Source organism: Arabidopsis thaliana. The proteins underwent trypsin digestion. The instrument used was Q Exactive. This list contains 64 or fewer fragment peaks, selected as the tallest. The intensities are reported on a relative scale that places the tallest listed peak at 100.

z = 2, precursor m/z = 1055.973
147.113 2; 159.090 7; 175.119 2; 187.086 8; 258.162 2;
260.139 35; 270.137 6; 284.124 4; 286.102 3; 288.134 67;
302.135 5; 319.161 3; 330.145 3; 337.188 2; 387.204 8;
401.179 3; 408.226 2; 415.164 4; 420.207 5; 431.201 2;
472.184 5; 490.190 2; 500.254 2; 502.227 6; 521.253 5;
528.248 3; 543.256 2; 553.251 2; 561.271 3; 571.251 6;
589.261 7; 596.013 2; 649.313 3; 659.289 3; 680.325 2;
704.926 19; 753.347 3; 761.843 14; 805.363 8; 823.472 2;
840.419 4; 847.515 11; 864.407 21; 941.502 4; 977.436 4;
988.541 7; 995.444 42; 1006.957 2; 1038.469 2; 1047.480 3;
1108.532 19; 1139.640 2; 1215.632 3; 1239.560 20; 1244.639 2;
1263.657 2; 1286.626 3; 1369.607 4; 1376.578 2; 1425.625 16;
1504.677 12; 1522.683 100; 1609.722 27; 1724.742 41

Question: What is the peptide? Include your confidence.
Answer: TWVDSPGEMIMTNQTTGDK
Conf.: 0.99

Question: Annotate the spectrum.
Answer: 147.113 = y1; 319.161 = y3; 420.207 = y4; 521.253 = y5; 649.313 = y6; 864.407 = y8; 995.444 = y9; 1108.532 = y10; 1239.560 = y11; 1425.625 = y13; 1522.683 = y14; 761.843 = y14++; 1609.722 = y15; 805.363 = y15++; 1724.742 = y16; 288.134 = b2; 387.204 = b3; 502.227 = b4; 589.261 = b5; 302.135 = y3-NH3; 977.436 = y9-H2O; 1504.677 = y14-H2O; 571.251 = b5-H2O; 260.139 = a2; 284.124 = int(PGE); 401.179 = int(WVD); 415.164 = int(PGEM); 528.248 = int(PGEMI); 659.289 = int(PGEMIM); 159.090 = imm W

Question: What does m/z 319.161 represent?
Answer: Peak at m/z 319.161, assigned y3: the last 3 residues (GDK), charge 1+.

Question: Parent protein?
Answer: Oxysterol-binding protein-related protein 3B (ORP3B, Q9SR33), residues 242 to 260.